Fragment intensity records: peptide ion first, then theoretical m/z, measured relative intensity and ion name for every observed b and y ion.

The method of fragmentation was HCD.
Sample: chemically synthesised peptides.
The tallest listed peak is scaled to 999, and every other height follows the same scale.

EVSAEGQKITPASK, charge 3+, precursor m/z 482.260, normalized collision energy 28
929.541	12 "y9"
744.461	22 "y7"
658.364	32 "y13²⁺"
616.366	43 "y6"
608.830	999 "y12²⁺"
565.314	241 "y11²⁺"
529.796	320 "y10²⁺"
503.282	83 "y5"
465.274	205 "y9²⁺"
402.235	167 "y4"
372.734	22 "y7²⁺"
305.182	12 "y3"
252.145	10 "y5²⁺"
234.145	42 "y2"
229.118	43 "b2"
201.621	17 "y4²⁺"
147.113	36 "y1"

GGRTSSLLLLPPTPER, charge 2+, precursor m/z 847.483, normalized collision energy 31
1519.848	106 "b15"
1423.816	112 "y13"
1322.768	85 "y12"
1293.753	84 "b13"
1035.620	125 "y9"
998.599	779 "b10"
922.536	96 "y8"
885.515	128 "b9"
809.452	238 "y7"
696.367	999 "y6"
401.214	76 "y3"
271.151	115 "b3"
175.119	562 "y1"

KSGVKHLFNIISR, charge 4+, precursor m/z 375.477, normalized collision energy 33
897.531	9 "b8"
750.462	8 "b7"
602.362	8 "y5"
562.832	16 "b10²⁺"
506.290	72 "b9²⁺"
500.319	8 "b5"
488.319	30 "y4"
449.269	33 "b8²⁺"
442.263	193 "b12³⁺"
375.735	42 "b7²⁺"
375.235	999 "y3"
262.151	306 "y2"
244.663	5 "y4²⁺"
216.134	7 "b2"
188.121	7 "y3²⁺"
175.119	417 "y1"

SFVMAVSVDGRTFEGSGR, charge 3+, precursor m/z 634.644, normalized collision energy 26
834.412	584 "y16²⁺"
821.423	9 "b8"
784.878	895 "y15²⁺"
719.358	643 "y14²⁺"
683.839	424 "y13²⁺"
635.322	755 "b6"
634.305	999 "y12²⁺"
625.814	48 "b12²⁺"
590.789	72 "y11²⁺"
541.255	48 "y10²⁺"
536.254	73 "b5"
505.237	13 "y5"
483.741	101 "y9²⁺"
465.217	24 "b4"
376.194	21 "y4"
334.176	185 "b3"
235.108	308 "b2"
175.119	12 "y1"

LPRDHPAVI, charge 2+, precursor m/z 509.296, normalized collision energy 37
904.500	39 "y8"
787.421	76 "b7"
619.331	999 "b5"
482.272	147 "b4"
443.748	20 "b8²⁺"
399.260	20 "y4"
394.214	326 "b7²⁺"
358.696	247 "b6²⁺"
310.169	169 "b5²⁺"
231.170	73 "y2"
132.102	47 "y1"

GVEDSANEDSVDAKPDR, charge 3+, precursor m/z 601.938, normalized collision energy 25
1002.485	124 "y9"
887.458	49 "y8"
824.358	999 "y15²⁺"
815.347	208 "b16²⁺"
759.837	831 "y14²⁺"
702.323	582 "y13²⁺"
701.358	50 "y6"
658.807	314 "y12²⁺"
623.289	414 "y11²⁺"
586.331	104 "y5"
566.267	217 "y10²⁺"
515.294	68 "y4"
501.746	140 "y9²⁺"
488.199	52 "b5"
444.233	71 "y8²⁺"
401.167	73 "b4"
387.199	209 "y3"
351.182	36 "y6²⁺"
286.140	136 "b3"
175.119	72 "y1"
157.097	530 "b2"

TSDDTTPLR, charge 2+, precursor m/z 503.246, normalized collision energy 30
904.437	272 "y8"
817.405	999 "y7"
702.378	448 "y6"
587.351	367 "y5"
520.189	22 "b5"
486.303	285 "y4"
452.722	44 "y8²⁺"
419.141	71 "b4"
385.256	367 "y3"
304.114	49 "b3"
189.087	466 "b2"
175.119	108 "y1"

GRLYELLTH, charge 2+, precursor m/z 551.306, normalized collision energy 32
946.536	385 "b8"
888.483	22 "y7"
845.488	438 "b7"
775.398	19 "y6"
732.404	310 "b6"
619.320	207 "b5"
612.335	18 "y5"
490.277	19 "b4"
483.293	26 "y4"
473.771	31 "b8²⁺"
423.248	13 "b7²⁺"
370.208	40 "y3"
366.706	16 "b6²⁺"
327.214	8 "b3"
257.124	371 "y2"
214.130	25 "b2"
156.077	999 "y1"

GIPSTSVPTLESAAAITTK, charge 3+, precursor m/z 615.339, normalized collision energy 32
1202.663	282 "y12"
1105.610	88 "y11"
1004.562	159 "y10"
891.478	573 "y9"
840.446	31 "b9"
762.436	999 "y8"
745.409	108 "y15²⁺"
675.404	402 "y7"
642.346	71 "b7"
604.366	746 "y6"
601.835	195 "y12²⁺"
543.277	31 "b6"
533.329	434 "y5"
462.292	242 "y4"
349.208	443 "y3"
268.166	37 "b3"
248.160	159 "y2"
171.113	241 "b2"
147.113	129 "y1"

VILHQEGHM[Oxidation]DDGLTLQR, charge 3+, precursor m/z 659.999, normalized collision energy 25
1064.504	61 "y9"
917.469	143 "y8"
883.418	999 "y15²⁺"
826.876	543 "y14²⁺"
802.442	116 "y7"
758.346	218 "y13²⁺"
687.415	172 "y6"
674.801	62 "b12²⁺"
646.290	188 "b11²⁺"
629.796	113 "y11²⁺"
588.777	62 "b10²⁺"
532.756	67 "y9²⁺"
531.263	155 "b9²⁺"
517.309	125 "y4"
463.303	43 "b4"
457.746	166 "b8²⁺"
213.160	214 "b2"
175.119	35 "y1"

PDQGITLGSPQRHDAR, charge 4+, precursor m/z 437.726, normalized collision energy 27
782.404	9 "b8"
782.402	9 "y6"
704.376	18 "y13²⁺"
619.323	263 "y11²⁺"
612.299	109 "b6"
568.800	350 "y10²⁺"
525.262	8 "b15³⁺"
512.258	999 "y9²⁺"
511.251	118 "b5"
498.242	12 "y4"
483.747	113 "y8²⁺"
440.231	153 "y7²⁺"
413.218	41 "y11³⁺"
398.167	160 "b4"
391.704	11 "y6²⁺"
379.535	44 "y10³⁺"
361.183	14 "y3"
341.841	34 "y9³⁺"
341.146	55 "b3"
327.675	6 "y5²⁺"
322.834	8 "y8³⁺"
293.823	49 "y7³⁺"
246.156	302 "y2"
213.087	32 "b2"
181.095	7 "y3²⁺"
175.119	43 "y1"

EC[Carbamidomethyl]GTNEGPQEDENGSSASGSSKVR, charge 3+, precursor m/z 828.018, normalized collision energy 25
1096.986	360 "y22²⁺"
1068.475	51 "y21²⁺"
1017.952	280 "y20²⁺"
960.930	341 "y19²⁺"
896.409	999 "y18²⁺"
878.469	45 "y9"
867.898	323 "y17²⁺"
791.437	46 "y8"
755.342	91 "y15²⁺"
720.400	70 "y7"
690.821	169 "y14²⁺"
568.786	62 "y12²⁺"
562.193	41 "b5"
511.765	64 "y11²⁺"
483.254	45 "y10²⁺"
439.738	62 "y9²⁺"
396.222	48 "y8²⁺"
360.704	55 "y7²⁺"
290.081	104 "b2"